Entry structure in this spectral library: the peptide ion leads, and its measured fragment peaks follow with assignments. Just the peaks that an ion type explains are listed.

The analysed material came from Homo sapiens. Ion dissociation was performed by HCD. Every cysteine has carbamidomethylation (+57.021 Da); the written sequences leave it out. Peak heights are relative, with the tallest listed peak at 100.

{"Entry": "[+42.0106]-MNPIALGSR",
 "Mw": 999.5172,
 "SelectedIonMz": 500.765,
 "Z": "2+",
 "ions": [[146.063,19,"a1"],[158.093,5,"y1-NH3"],[174.058,19,"b1"],[175.119,15,"y1"],[183.149,46,"PI-CO internal"],[211.144,15,"PI internal"],[212.103,6,"NP internal"],[282.181,12,"PIA internal"],[288.101,11,"b2"],[302.145,5,"y3-NH3"],[319.172,38,"y3"],[325.186,6,"NPI internal"],[357.218,18,"y7++"],[385.153,5,"b3"],[432.256,31,"y4"],[486.269,4,"y5-NH3"],[503.293,100,"y5"],[616.377,38,"y6"],[713.429,60,"y7"],[827.474,5,"y8"]]}
Reliability: very strong, 99%